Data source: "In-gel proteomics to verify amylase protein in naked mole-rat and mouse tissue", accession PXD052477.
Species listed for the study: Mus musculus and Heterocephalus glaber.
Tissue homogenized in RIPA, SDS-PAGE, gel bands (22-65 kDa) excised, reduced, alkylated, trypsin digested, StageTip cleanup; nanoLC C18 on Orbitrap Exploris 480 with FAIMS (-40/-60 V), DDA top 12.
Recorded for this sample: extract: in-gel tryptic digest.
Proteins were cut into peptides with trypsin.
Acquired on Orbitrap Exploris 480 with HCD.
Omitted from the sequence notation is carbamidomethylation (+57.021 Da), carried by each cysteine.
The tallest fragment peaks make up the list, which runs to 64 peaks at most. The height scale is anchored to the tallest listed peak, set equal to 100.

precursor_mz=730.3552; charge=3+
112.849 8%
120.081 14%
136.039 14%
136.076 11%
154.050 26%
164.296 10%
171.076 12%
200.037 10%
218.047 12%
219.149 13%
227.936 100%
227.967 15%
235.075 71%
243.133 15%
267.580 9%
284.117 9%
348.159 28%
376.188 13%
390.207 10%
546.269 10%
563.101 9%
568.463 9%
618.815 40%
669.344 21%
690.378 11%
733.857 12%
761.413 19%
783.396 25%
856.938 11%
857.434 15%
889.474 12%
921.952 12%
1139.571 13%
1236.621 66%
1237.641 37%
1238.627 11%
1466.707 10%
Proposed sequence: SM[+15.9949]LEFVETPSYQASKEAQK (confidence 99%)
PTMs: oxidation on M2; Formula: C95H149N23O34S; Precursor mass error: +3.6 ppm; Intensity explained: 56%; Cleavages seen: 11 of 18; Precursor neutral mass: 2188.044 Da; Residues the ladder does not order: S1-M2, S10-Y11, S14-K19
Fragment assignments:
- imm. F, 120.081
- imm. Y, 136.076
- b2-CH4SO, 171.076
- b2, 235.075
- internal-LE, 243.133
- b3, 348.159
- internal-EFV, 376.188
- y11++, 618.815
- y12++, 669.344
- y6, 690.378
- y13++, 733.857
- y7, 761.413
- y14++, 783.396
- y15++, 856.938
- y15++ 13C, 857.434
- y8, 889.474
- y10, 1139.571
- y11, 1236.621
- y13, 1466.707